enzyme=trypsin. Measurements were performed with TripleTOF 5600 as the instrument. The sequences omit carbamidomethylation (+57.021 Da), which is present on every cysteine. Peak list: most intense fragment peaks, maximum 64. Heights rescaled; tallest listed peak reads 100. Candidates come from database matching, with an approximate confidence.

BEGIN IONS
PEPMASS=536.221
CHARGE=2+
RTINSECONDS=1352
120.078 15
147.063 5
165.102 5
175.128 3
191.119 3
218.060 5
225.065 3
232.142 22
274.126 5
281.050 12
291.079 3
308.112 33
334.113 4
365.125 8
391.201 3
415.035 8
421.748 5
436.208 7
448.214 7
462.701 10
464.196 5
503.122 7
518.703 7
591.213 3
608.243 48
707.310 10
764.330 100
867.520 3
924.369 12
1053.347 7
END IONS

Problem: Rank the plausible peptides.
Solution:
  FCGVCTDGR (firm)

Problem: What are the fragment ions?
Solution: 232.142 -> y2 +GR, 448.214 -> y4 +TD, 608.243 -> y5 +C, 707.310 -> y6 +V, 764.330 -> y7 +G, 924.369 -> y8 +C, 308.112 -> b2 +FC, 365.125 -> b3 +G, 464.196 -> b4 +V, 591.213 -> y5-NH3, 218.060 -> int. CG, 120.078 -> F immonium

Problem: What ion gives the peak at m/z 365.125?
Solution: That peak, m/z 365.125, is b3: the first 3 residues (FCG), charge 1+.

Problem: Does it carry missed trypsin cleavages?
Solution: Missed cleavages: none.

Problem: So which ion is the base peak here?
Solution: At m/z 764.330 the ion is y7, which denotes the last 7 residues (GVCTDGR), charge 1+.